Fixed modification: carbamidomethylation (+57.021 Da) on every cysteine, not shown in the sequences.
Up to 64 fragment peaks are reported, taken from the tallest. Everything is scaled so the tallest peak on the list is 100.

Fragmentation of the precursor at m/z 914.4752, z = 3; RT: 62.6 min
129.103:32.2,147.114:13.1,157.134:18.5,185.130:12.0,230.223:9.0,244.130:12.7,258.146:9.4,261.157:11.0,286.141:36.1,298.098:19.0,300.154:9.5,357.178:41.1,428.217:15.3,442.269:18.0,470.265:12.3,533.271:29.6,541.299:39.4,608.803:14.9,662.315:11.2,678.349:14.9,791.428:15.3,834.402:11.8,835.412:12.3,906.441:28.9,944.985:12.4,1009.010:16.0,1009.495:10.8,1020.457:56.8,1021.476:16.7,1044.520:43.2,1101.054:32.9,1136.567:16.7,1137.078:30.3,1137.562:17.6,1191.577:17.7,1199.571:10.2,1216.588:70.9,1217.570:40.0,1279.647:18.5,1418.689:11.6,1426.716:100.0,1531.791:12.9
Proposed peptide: LADGLAIAEFADKPLPVGETAEGGSANK
Estimated confidence: 99%
Also possible: none close
Mods: none | Chemical formula: C120H193N31O42 | Mass error: +4.3 ppm | Share of listed intensity explained: 73% | Bond coverage: 16 of 27 | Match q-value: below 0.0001 | Protein: UvrABC system protein A (uvrA, P0C0Z2) | Position in protein: 230-257 | Order taken from the database: L1-A2, E9-A11, D12-K13, P14-L15, P16-V17, G18-E19, T20-A21, G23-A26
Fragment ions:
147.114 y1
261.157 y2
533.271 y6
662.315 y7
834.402 y9
1020.457 y11
1216.588 y13
608.803 y13^2+
1426.716 y15
835.412 y17^2+
1009.010 y20^2+
1044.520 y21^2+
1101.054 y22^2+
1136.567 y23^2+
185.130 b2
300.154 b3
357.178 b4
470.265 b5
541.299 b6
129.103 y1-18
244.130 y2-17
1199.571 y13-17
157.134 a2
442.269 a5
286.141 internal DGL
1137.078 y23^2+ M+1

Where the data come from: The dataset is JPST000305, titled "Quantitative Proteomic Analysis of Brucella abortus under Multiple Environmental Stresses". Sample organism: Brucella abortus. Recorded for this sample: strain: 104-M; material: cells. Digestion enzyme: trypsin. The peptides were measured on Q Exactive.